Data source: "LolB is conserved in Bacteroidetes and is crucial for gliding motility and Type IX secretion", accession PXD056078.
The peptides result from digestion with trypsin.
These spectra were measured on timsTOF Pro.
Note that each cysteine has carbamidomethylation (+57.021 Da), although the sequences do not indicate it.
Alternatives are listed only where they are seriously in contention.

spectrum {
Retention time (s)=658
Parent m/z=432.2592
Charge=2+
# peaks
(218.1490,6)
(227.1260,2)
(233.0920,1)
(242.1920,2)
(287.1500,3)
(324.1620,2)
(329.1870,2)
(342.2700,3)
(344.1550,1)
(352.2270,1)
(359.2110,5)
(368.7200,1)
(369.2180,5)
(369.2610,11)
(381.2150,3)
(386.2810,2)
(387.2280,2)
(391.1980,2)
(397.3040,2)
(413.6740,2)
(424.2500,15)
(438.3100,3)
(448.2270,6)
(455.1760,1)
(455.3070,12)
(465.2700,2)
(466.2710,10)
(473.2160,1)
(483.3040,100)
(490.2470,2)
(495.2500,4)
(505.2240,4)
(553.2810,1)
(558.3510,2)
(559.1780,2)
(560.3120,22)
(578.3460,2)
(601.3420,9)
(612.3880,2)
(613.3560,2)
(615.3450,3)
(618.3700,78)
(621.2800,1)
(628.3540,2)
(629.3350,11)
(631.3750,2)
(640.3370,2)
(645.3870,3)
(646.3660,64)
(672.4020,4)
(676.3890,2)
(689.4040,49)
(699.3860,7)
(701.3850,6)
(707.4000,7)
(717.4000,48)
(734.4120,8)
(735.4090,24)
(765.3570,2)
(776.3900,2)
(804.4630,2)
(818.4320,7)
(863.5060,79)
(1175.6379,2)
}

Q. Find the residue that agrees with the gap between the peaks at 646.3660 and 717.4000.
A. For a gap of 71.0340, the match is alanine (A), with residue mass 71.0371.

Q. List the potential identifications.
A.
#1 RIVNYAK: 0.99

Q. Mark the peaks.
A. 218.1490 y2, 359.2110 b6²⁺, 369.2610 b3, 381.2150 y3, 455.3070 a4, 466.2710 b4-NH3, 483.3040 b4, 495.2500 y4, 618.3700 a5, 628.3540 b5-H2O, 629.3350 b5-NH3, 646.3660 b5, 689.4040 a6, 699.3860 b6-H2O, 707.4000 y6, 717.4000 b6, 863.5060 precursor